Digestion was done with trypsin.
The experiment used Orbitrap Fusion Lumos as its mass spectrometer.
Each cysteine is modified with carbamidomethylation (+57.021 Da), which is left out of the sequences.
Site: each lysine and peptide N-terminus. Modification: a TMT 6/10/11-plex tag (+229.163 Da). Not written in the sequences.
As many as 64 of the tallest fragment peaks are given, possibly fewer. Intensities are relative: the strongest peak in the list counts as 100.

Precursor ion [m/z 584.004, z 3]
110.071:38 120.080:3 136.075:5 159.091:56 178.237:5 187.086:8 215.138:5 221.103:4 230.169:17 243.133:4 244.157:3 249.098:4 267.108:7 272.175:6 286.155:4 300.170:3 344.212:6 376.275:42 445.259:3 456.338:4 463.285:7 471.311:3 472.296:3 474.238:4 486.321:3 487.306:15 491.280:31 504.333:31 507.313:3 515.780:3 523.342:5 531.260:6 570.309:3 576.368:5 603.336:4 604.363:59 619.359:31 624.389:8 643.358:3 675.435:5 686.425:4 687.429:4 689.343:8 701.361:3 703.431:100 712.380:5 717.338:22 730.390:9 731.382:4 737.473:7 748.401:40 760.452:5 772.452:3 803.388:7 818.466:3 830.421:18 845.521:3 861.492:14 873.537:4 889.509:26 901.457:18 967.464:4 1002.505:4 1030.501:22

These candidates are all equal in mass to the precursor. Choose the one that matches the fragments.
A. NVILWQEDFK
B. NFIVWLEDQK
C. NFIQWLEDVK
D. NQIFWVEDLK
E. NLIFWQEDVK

The answer is B. Ion types: b and y; matched: 3 for A, 10 for B, 4 for C, 2 for D and 2 for E.

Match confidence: confident, 99%
Ion assignments:
m/z 120.080: immonium F
m/z 159.091: immonium W
m/z 215.138: int LE-CO
m/z 230.169: intact tag
m/z 243.133: int LE
m/z 244.157: y2-NH3++
m/z 272.175: int WL-CO
m/z 286.155: int VW
m/z 300.170: int WL
m/z 344.212: b1
m/z 376.275: y1
m/z 463.285: a2
m/z 486.321: y2-H2O
m/z 487.306: y2-NH3
m/z 491.280: b2
m/z 504.333: y2
m/z 576.368: a3
m/z 604.363: b3
m/z 619.359: y3
m/z 675.435: a4
m/z 703.431: b4
m/z 730.390: y4-H2O
m/z 748.401: y4
m/z 861.492: y5
m/z 889.509: b5